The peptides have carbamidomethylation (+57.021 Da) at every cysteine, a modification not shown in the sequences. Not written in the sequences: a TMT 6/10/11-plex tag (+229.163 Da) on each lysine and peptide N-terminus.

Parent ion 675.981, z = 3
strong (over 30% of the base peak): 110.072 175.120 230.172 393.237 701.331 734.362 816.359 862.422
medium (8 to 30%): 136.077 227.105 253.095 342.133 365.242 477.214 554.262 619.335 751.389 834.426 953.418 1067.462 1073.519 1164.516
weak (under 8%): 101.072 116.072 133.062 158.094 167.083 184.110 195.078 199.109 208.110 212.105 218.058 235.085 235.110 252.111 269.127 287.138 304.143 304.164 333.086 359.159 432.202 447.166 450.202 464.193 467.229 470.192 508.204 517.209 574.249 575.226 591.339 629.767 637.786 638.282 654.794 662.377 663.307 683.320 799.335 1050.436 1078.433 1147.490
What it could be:
1) YPEDQPNHDFSYER, 99%
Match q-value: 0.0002
Organism: Desulfitobacterium hafniense
Residues whose order the peaks leave open: P2-E3
Labelled peaks:
imm Q	101.07
imm H	110.07
imm Y	136.08
y1-NH3	158.09
y1	175.12
int PN-CO	184.11
int PE-CO	199.11
int PN	212.11
int PE	227.11
tag ion	230.17
int FS	235.11
int NH	252.11
int HD	253.10
y2-NH3	287.14
y2	304.16
int PED	342.13
a1	365.24
b1	393.24
y3-NH3	450.20
int PNHD	464.19
y3	467.23
int PEDQ	470.19
y7^2	477.21
y4	554.26
y9-NH3^2	574.25
a3	591.34
b3	619.34
y10-H2O^2	637.79
y10-NH3^2	638.28
b9-NH3^2	654.79
b9^2	663.31
y5-H2O	683.32
y5	701.33
b4	734.36
y6-NH3	799.34
y6	816.36
a5	834.43
b5	862.42
y7	953.42
y8-NH3	1050.44
y8	1067.46
b7	1073.52
y9-NH3	1147.49
y9	1164.52

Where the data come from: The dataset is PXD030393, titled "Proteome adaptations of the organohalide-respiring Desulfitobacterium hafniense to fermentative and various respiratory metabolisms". Sampled organism(s): Desulfitobacterium hafniense DCB-2. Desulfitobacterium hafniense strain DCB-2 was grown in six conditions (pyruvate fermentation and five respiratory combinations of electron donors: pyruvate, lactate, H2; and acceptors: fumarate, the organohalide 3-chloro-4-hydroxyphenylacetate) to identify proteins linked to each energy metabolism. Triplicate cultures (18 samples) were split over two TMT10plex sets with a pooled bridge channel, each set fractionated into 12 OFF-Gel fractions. Sample conditions: strain: DCB-2; material: cells; extract: OFF-Gel peptide fraction; fraction: 01. The proteins underwent trypsin digestion. Instrument used: Orbitrap Fusion Lumos. Fragmentation used: HCD.